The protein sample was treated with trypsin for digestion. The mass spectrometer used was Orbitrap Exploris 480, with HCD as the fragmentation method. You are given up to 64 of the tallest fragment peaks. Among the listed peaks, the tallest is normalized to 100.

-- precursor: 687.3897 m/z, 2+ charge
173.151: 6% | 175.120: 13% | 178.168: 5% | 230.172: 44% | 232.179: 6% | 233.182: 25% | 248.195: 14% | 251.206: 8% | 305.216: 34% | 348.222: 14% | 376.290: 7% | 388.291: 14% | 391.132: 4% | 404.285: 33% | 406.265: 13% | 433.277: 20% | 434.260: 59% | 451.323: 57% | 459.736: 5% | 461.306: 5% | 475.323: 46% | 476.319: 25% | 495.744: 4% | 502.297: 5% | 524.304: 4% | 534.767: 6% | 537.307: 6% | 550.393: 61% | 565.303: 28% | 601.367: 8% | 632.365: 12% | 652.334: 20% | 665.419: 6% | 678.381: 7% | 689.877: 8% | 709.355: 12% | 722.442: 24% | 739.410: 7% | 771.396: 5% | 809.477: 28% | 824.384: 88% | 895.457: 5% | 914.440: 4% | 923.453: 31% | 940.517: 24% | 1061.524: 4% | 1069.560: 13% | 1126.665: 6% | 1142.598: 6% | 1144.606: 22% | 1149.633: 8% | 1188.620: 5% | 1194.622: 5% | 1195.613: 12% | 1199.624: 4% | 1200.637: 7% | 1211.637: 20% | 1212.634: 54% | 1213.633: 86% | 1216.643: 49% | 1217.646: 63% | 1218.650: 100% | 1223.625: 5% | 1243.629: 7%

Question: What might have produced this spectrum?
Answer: [TMTpro]-EMSGDVK[TMTpro]
Conf.: 99%
Alternatives: -

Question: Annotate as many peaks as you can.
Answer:
mz,ion
305.216,intact tag
391.132,int MSGD
406.265,a1
434.260,b1
451.323,y1
537.307,a2
550.393,y2
565.303,b2
652.334,b3
665.419,y3
678.381,prec-H2O^2+
709.355,b4
722.442,y4
809.477,y5
824.384,b5
895.457,a6
923.453,b6
940.517,y6

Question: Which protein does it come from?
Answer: Annexin A6 (Anxa6, P14824), residues 581 to 587.

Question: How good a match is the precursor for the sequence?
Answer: The computed m/z is 687.3831; the error is therefore +9.5 ppm.

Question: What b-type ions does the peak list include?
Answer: b1, b2, b3, b4, b5 and b6.

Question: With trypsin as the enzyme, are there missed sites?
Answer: No.